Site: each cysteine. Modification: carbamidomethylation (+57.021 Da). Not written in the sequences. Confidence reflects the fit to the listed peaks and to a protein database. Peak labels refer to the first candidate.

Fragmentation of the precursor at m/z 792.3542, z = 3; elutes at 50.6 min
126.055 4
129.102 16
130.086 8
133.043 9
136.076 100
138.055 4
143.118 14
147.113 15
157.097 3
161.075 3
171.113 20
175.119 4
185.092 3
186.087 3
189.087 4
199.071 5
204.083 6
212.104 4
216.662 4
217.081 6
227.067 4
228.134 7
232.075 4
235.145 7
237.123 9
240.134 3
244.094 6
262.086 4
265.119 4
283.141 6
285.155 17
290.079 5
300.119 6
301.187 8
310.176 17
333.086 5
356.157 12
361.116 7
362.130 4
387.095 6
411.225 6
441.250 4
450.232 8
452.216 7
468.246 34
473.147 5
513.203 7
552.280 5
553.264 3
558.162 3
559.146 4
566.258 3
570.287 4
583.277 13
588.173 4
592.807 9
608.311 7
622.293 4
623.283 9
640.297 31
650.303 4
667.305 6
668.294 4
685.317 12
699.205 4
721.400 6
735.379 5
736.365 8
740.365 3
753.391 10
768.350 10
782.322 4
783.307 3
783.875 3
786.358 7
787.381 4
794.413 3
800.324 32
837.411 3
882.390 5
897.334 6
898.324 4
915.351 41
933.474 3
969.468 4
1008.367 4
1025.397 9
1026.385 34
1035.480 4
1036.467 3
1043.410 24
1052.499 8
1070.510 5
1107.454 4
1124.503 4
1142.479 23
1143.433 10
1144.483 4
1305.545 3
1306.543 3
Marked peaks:
  147.113 y1 +K
  310.176 y2 +Y
  411.225 y3 +T
  468.246 y4 +G
  583.277 y5 +D
  800.324 y7 +CG
  915.351 y8 +D
  1043.410 y9 +Q
  1142.479 y10 +V
  1305.545 y11 +Y
  171.113 b2 +VA
  285.155 b3 +N
  753.391 b8
  969.468 b10 +TD
  1070.510 b11 +T
  129.102 y1-H2O
  130.086 y1-NH3
  450.232 y4-H2O
  782.322 y7-H2O
  897.334 y8-H2O
  898.324 y8-NH3
  1025.397 y9-H2O
  1026.385 y9-NH3
  513.203 y9-H2O 2+
  452.216 b5-NH3
  622.293 b7-H2O
  623.283 b7-NH3
  735.379 b8-H2O
  736.365 b8-NH3
  837.411 b9-NH3
  1052.499 b11-H2O
  143.118 a2
  157.097 int. PS-CO
  185.092 int. PS
  186.087 int. AN
  189.087 int. TD-CO
  199.071 int. TD-H2O
  212.104 int. NP
  217.081 int. TD
  228.134 int. NL
  237.123 int. TY-CO
  244.094 int. QD
  265.119 int. TY
  283.141 int. ANP
  333.086 int. DCG
  356.157 int. NPSG
  570.287 int. PSGNLT
  133.043 imm. C(cam)
  136.076 imm. Y
  1306.543 y11 iso1
Rank 1: VANPSGNLTDTYVQDCGDGTYK, high
Monoisotopic mass: 2374.0383 Da
Precursor mass error: +1.0 ppm
Intensity explained: 69%
Protein's organism: Mus musculus
Precursor neutral mass: 2374.041 Da
Order not fixed by the main ion series: V1-A2, P4-L8, T9-D10, C16-G17

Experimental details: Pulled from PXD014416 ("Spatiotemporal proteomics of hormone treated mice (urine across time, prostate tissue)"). Sample origin: Mus musculus. Experimental condition: material: prostate; treatment: untreated; time: 8 weeks. Proteins were proteolysed with trypsin. Instrument used: Q Exactive. Fragmentation used: HCD.